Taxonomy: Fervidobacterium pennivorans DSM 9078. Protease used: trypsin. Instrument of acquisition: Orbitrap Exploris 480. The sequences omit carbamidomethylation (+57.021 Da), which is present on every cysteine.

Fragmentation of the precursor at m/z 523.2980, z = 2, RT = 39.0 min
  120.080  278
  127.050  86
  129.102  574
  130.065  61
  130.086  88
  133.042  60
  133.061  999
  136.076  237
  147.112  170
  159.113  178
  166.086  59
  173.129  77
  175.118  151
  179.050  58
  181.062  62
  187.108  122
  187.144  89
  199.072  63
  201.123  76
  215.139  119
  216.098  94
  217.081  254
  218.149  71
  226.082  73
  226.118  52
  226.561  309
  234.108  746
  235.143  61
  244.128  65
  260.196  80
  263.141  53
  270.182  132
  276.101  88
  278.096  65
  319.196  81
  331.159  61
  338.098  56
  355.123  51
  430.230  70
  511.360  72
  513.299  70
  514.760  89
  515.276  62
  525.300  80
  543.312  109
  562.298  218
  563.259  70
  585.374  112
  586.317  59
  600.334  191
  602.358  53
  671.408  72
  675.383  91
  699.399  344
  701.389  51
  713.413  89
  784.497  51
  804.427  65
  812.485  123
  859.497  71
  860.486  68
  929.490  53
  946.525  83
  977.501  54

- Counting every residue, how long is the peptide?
  10 residues long.

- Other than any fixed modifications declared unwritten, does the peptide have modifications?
  No modification to report.

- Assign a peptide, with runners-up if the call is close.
  VSDKIGVITN
Probability: 0.99

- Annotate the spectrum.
  133.061 -> y1, 159.113 -> a2, 187.108 -> b2, 187.144 -> IT-CO internal, 215.139 -> IT internal, 216.098 -> y2-H2O, 217.081 -> y2-NH3, 234.108 -> y2, 244.128 -> DK internal, 270.182 -> IGV internal, 331.159 -> SDK internal, 430.230 -> b4, 525.300 -> b5-H2O, 543.312 -> b5, 600.334 -> b6, 671.408 -> a7, 699.399 -> b7, 784.497 -> a8, 812.485 -> b8, 859.497 -> y8, 929.490 -> y9-NH3, 946.525 -> y9